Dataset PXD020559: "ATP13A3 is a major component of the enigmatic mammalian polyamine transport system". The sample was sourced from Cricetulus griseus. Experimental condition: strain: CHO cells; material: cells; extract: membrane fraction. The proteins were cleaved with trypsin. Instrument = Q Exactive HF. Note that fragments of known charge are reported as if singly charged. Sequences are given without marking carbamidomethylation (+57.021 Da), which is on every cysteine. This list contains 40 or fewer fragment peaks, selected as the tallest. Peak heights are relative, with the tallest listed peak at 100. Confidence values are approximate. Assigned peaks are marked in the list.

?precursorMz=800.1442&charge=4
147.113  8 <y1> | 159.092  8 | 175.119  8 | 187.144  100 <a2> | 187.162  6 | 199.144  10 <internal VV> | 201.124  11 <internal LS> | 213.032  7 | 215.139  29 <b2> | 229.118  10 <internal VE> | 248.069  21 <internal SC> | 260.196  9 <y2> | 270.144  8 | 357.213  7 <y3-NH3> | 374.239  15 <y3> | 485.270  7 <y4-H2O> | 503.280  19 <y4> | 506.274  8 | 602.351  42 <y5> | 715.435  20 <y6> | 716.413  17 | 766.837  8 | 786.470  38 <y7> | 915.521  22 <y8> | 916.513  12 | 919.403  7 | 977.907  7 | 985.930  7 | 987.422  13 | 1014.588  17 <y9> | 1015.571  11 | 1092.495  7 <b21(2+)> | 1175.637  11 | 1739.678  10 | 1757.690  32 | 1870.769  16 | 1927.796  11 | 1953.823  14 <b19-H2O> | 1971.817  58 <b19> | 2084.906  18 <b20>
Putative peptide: TLSCLSTSTDAASVVHSTDLVVEAIVENLK with a calcium ion in place of two protons (+37.947 Da); the site is not settled (0.40)
Measured neutral mass: 3196.548 Da